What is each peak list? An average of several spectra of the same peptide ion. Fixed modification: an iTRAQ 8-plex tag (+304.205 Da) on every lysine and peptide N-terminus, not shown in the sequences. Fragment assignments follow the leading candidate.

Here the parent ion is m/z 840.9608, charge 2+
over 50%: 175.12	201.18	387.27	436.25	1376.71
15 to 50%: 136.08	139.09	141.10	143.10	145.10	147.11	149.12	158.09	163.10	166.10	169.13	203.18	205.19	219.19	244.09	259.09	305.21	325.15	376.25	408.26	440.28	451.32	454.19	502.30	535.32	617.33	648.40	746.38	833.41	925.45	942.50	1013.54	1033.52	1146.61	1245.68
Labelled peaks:
175.12	y1 +R
387.27	y3 +LV
502.30	y4 +D
617.33	y5 +D
833.41	y7 +TD
1033.52	y9 +TV
1146.61	y10 +L
1245.68	y11 +V
436.25	b1 +M
535.32	b2 +V
648.40	b3 +L
158.09	y1-NH3
408.26	a1
305.21	intact tag
Matches:
1. MVLTVTDDDLVR, firm
Monoisotopic mass: 1679.9071 Da; Backbone bonds with an ion: 8 of 11; Protein's organism: Escherichia coli; Order not fixed by the main ion series: T4-V5, T6-D7, L10-V11

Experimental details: Sample organism: Escherichia coli. Fragmentation: HCD.